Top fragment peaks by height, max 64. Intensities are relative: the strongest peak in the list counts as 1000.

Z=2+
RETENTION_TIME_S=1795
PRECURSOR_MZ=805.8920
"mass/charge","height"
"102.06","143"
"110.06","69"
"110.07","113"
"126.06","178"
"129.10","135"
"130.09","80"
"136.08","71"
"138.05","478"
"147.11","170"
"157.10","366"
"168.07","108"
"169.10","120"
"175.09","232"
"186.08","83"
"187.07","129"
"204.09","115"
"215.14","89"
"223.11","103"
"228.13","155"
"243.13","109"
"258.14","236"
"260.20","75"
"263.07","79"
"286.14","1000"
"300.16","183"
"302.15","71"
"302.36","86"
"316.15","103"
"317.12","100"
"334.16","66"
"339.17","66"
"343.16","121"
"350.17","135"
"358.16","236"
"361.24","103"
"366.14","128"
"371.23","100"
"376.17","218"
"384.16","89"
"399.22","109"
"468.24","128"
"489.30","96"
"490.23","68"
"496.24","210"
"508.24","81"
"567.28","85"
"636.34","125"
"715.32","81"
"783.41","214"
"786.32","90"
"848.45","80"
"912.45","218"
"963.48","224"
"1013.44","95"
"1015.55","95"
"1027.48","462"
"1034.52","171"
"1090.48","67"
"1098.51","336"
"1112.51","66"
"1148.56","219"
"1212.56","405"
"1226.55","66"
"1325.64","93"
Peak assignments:
y1 147.11
y2 260.20
y3 361.24
y4 489.30
y5 636.34
y6 783.41
y7 912.45
y8 1027.48
y9 1098.51
y10 1212.56
y11 1325.64
b2 157.10
b3 286.14
b4 399.22
y1-NH3 130.09
y7-CH4SO 848.45
y8-CH4SO 963.48
y9-CH4SO 1034.52
y10-CH4SO 1148.56
b5-NH3 496.24
b6-NH3 567.28
a2 129.10
a3 258.14
a4 371.23
int GE 187.07
int TI 215.14
int LN 228.13
int EL 243.13
int GEL 300.16
int M(+15.99)QTI 490.23
imm E 102.06
Suggested sequence: VGELNADEFM(+15.99)QTIK (99%)
Chemical formula: C69H111N17O25S
Calculated monoisotopic mass: 1609.7658 Da
Error: +2.3 ppm
Share of listed intensity explained: 61%
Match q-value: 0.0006
Observed mass: 1609.769 Da
Residues whose order the peaks leave open: V1-G2

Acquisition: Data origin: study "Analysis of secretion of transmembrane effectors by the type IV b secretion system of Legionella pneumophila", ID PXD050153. The analysed material came from Legionella pneumophila. Protein digestion was performed with trypsin. Run on Q Exactive, fragmented with HCD.